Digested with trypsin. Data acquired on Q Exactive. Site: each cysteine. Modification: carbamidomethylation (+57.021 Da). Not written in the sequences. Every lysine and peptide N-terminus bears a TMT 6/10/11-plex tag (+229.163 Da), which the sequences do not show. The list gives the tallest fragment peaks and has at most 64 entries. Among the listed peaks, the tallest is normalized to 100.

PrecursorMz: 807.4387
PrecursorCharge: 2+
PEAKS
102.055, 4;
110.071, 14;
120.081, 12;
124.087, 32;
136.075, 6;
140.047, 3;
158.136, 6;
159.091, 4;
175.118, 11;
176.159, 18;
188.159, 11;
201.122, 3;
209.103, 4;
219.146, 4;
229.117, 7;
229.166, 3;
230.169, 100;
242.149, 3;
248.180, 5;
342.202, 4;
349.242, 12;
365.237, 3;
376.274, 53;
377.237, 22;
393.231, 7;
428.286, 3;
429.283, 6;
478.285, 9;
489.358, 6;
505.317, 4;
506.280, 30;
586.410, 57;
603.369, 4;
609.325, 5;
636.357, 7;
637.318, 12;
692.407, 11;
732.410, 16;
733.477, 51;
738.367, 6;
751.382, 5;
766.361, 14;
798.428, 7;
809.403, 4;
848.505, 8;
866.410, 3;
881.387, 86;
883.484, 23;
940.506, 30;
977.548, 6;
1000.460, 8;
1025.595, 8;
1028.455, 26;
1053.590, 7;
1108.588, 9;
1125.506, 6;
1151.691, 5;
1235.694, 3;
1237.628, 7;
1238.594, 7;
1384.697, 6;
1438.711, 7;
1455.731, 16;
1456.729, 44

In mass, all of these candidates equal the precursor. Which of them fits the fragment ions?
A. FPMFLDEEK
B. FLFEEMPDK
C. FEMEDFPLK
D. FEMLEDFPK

FEMEDFPLK, labeled C. b and y ions that find a matching peak: 5 for A, 4 for B, 16 for C and 8 for D.

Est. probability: 0.99
Peaks accounted for: 376.274 y1; 489.358 y2; 586.410 y3; 733.477 y4; 848.505 y5; 977.548 y6; 1108.588 y7; 1237.628 y8; 377.237 b1; 506.280 b2; 637.318 b3; 766.361 b4; 881.387 b5; 1028.455 b6; 1125.506 b7; 1238.594 b8; 349.242 a1; 478.285 a2; 609.325 a3; 738.367 a4; 1000.460 a6; 798.428 precursor-H2O++; 102.055 imm(E); 120.081 imm(F); 230.169 whole tag